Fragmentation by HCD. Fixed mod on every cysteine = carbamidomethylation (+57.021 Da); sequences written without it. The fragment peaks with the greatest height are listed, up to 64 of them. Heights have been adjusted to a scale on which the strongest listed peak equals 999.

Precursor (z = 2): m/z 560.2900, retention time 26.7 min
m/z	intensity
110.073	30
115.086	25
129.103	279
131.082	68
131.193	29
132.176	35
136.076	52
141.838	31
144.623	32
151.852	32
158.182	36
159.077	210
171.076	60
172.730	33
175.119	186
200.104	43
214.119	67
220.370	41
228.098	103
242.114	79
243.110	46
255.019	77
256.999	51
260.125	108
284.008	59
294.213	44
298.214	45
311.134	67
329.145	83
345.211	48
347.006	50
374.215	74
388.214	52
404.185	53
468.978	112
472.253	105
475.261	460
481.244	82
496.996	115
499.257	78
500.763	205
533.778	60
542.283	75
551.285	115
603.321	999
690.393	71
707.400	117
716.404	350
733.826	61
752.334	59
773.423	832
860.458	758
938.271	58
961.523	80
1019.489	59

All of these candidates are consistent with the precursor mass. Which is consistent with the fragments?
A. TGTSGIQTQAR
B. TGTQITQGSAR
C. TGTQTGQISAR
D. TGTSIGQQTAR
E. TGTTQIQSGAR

A = TGTSGIQTQAR. Looking at matched b and y ions, we get 11 for A, 5 for B, 5 for C, 8 for D and 5 for E.

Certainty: 99%
Ions assigned: 603.32 = y5, 773.42 = y7, 860.46 = y8, 475.26 = y4, 716.40 = y6, 159.08 = b2, 500.76 = y10-H2O++, 175.12 = y1, 551.29 = prec-H2O++, 260.13 = b3, 472.25 = y9-H2O++, 329.15 = b4-H2O, 961.52 = y9, 242.11 = b3-H2O, 499.26 = b6-H2O, 374.22 = y3, 131.08 = a2, 404.19 = b5, 200.10 = QA internal